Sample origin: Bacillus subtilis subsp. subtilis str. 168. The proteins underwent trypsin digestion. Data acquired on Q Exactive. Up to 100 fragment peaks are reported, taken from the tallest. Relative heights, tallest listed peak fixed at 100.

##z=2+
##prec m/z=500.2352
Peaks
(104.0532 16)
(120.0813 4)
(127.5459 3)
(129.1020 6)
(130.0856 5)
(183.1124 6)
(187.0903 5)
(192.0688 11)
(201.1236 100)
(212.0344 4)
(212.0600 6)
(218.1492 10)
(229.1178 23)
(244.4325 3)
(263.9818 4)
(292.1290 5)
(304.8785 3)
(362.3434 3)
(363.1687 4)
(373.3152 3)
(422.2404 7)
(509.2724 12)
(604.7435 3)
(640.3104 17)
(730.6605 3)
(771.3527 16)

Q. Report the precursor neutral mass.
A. The value is 998.456 Da, the product of (m/z − 1.00728) and 2.

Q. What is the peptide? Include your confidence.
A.
#1 DLMMSGFAK (secure, 99%)

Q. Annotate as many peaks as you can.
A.
218.1492 y2
422.2404 y4
509.2724 y5
640.3104 y6
771.3527 y7
229.1178 b2
129.1020 y1-H2O
130.0856 y1-NH3
201.1236 a2
292.1290 SGF internal
363.1687 SGFA internal
104.0532 immonium M
120.0813 immonium F

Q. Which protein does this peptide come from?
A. 2-oxoisovalerate dehydrogenase subunit alpha (bfmBAA, P37940), residues 88 to 96.

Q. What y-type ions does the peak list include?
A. y2, y4, y5, y6 and y7.